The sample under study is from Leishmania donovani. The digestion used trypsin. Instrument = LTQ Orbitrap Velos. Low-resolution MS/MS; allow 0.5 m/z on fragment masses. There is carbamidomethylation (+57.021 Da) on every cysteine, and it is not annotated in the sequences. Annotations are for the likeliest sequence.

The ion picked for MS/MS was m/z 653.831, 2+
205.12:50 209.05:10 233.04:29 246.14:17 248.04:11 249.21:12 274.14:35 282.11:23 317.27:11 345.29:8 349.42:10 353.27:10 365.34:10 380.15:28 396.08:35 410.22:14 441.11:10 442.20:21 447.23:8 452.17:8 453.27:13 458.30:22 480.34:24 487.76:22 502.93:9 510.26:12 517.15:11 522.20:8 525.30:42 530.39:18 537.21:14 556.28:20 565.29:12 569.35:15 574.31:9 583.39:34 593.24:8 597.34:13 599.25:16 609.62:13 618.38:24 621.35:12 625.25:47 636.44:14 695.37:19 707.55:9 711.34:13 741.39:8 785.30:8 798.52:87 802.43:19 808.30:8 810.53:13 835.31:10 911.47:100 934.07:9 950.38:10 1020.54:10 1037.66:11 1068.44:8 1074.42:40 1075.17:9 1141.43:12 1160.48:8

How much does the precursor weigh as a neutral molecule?
First m/z − 1.00728, then × 2: 1305.647 Da.

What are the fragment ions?
y3+ +VAK	317.27
y5+ +EH	583.39
y6+ +Q	711.34
y7+ +S	798.52
y8+ +L	911.47
y9+ +Y	1074.42
b2+ +TM	233.04
b3+ +Y	396.08
b10+	1160.48
y5-H2O+	565.29
y8-H2O++	447.23
b7-H2O+	835.31
a2+	205.12

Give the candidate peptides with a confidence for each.
TMYLSQEHVAK
Confidence in the match: 0.99
Runners-up: none

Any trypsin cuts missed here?
No missed cleavages.

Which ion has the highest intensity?
The annotation at m/z 911.47 is y8+, which stands for the last 8 residues (LSQEHVAK), charge 1+.

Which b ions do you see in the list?
b2, b3 and b10.

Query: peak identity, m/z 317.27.
m/z 317.27 is assigned as y3+, that is, the last 3 residues (VAK), charge 1+.